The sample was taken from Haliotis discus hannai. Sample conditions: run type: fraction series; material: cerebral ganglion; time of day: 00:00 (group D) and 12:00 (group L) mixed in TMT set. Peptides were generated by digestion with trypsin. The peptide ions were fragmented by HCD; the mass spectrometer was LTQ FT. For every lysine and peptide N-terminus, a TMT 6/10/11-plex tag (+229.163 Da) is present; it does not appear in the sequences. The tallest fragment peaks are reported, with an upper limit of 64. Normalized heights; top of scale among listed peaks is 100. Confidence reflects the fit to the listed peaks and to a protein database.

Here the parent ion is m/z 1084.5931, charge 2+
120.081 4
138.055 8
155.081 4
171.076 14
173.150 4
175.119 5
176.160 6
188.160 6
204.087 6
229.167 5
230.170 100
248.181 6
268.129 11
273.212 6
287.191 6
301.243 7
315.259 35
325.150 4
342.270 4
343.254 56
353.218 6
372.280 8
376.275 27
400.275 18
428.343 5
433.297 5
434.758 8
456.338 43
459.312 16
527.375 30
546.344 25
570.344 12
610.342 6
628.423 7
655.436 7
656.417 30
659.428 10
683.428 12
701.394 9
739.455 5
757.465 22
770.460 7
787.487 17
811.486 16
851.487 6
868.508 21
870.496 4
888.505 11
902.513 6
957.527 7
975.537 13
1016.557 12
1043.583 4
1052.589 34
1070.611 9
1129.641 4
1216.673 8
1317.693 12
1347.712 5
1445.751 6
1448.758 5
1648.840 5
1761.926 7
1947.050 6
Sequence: ILAETMSINDQLSM[+15.9949]K
Confidence in the match: confident
Alternative assignments: n/a
Chemical formula: C87[13C]8H164N20[15N]2O30S2; Monoisotopic mass: 2167.1634 Da; Explained intensity: 70%
Explained peaks:
ion	m/z
whole tag	230.170
a1	315.259
b1	343.254
y1	376.275
a2	428.343
b2	456.338
y2-64	459.312
b3	527.375
y3-64	546.344
y3	610.342
a4	628.423
b4	656.417
y4-64	659.428
b5-18	739.455
b5	757.465
y5-64	787.487
y5	851.487
b6-18	870.496
b6	888.505
y6-64	902.513
b7-18	957.527
b7	975.537
y7-64	1016.557
parent-64^2+	1052.589
b8-18	1070.611
y8-64	1129.641
y9-64	1216.673
b10	1317.693
y10-64	1347.712
b11	1445.751
y11-64	1448.758
y13-64	1648.840
y14-64	1761.926